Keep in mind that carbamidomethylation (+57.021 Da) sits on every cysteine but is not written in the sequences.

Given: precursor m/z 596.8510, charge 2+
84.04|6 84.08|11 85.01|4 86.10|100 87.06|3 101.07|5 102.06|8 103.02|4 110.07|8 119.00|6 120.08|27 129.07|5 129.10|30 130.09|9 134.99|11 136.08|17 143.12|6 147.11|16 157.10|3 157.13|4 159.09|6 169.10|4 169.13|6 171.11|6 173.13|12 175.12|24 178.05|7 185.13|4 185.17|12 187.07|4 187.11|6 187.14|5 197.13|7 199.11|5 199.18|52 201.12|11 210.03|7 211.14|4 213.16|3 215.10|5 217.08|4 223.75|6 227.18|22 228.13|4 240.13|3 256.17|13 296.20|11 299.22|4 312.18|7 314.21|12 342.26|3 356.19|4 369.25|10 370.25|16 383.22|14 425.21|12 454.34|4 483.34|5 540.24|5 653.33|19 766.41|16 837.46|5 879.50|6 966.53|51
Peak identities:
175.12,y1
425.21,y3
540.24,y4
653.33,y5
766.41,y6
879.50,y7
966.53,y8
227.18,b2
314.21,b3
296.20,b3-H2O
199.18,a2
173.13,internal IS-CO
201.12,internal IS
86.10,L/I immonium
136.08,Y immonium
Ranked matches:
  IISLIIDYSR (confidence 0.99)
PTMs: none
Calculated mass: 1191.6863 Da
Mass error: +0.9 ppm
Bonds covered: 7 of 9
Observed mass: 1191.687 Da

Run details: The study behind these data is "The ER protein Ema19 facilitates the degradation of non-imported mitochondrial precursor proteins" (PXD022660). Species listed for the study: Chlamydomonas reinhardtii and Saccharomyces cerevisiae. Conditions of this sample: material: cell lysate; medium: full medium with 2% glucose; extract: GFP-Trap co-immunoprecipitation, on-bead tryptic digest. Proteins were subjected to digestion with trypsin. Acquisition was done on Q Exactive HF. The software merged each recognised isotope cluster into one peak at charge 1.